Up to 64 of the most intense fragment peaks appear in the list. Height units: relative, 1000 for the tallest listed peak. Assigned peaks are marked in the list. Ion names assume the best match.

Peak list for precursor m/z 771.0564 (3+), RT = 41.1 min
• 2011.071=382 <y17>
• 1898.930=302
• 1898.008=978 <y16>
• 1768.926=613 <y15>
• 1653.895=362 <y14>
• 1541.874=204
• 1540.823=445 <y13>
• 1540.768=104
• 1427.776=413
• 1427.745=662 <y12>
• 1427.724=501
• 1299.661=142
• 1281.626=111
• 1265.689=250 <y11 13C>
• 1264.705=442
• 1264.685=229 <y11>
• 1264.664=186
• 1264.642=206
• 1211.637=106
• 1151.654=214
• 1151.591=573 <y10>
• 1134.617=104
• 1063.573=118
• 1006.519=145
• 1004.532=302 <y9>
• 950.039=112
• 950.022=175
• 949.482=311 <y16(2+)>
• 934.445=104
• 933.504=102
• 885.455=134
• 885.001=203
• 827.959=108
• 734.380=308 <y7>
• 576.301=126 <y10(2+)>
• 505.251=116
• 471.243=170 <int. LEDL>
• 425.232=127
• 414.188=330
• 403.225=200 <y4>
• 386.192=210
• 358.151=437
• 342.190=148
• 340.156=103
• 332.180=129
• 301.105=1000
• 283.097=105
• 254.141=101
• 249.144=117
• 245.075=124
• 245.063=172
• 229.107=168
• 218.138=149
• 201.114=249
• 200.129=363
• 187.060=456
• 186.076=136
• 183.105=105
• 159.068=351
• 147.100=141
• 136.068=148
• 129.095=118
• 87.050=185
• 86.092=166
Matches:
#1 DANLEDLLYLFNRPAYANAK (0.99)
Molecular formula: C105H159N27O32
Theoretical neutral mass: 2310.1644 Da
Error: -7.4 ppm
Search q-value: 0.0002

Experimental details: Conditions of this sample: organism: Helicobacter pylori. The proteins had been digested by trypsin.